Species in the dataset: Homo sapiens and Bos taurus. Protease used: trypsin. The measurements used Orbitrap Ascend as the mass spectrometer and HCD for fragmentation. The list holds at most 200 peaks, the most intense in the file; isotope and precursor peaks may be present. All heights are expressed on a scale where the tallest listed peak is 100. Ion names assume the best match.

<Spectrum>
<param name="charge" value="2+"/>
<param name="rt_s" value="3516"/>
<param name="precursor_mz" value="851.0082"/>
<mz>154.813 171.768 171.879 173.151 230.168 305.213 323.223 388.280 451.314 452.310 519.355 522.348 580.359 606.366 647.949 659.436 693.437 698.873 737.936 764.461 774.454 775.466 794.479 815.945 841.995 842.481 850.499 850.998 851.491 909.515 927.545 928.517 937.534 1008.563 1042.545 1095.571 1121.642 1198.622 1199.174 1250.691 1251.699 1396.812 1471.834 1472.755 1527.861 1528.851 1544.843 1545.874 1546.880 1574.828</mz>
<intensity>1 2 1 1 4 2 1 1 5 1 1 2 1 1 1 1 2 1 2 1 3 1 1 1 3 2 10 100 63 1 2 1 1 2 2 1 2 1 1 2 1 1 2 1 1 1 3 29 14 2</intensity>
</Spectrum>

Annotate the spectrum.
305.213: tag ion; 451.314: y1; 580.359: y2; 659.436: b3; 693.437: y3; 737.936: y7^2; 774.454: b4; 794.479: y8^2; 841.995: precursor-H2O^2; 842.481: precursor-NH3^2; 850.998: precursor^2; 909.515: y5-H2O; 927.545: y5; 937.534: b5; 1008.563: b6; 1121.642: b7; 1250.691: b8; 1251.699: b8 M+1

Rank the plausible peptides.
[Acetyl]-ALK[TMTpro]DYALEK[TMTpro] (0.90)

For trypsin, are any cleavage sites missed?
Total missed: 1 (after K3).

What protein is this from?
DNA replication licensing factor MCM7 (MCM7, P33993, Homo sapiens), residues 2 to 10.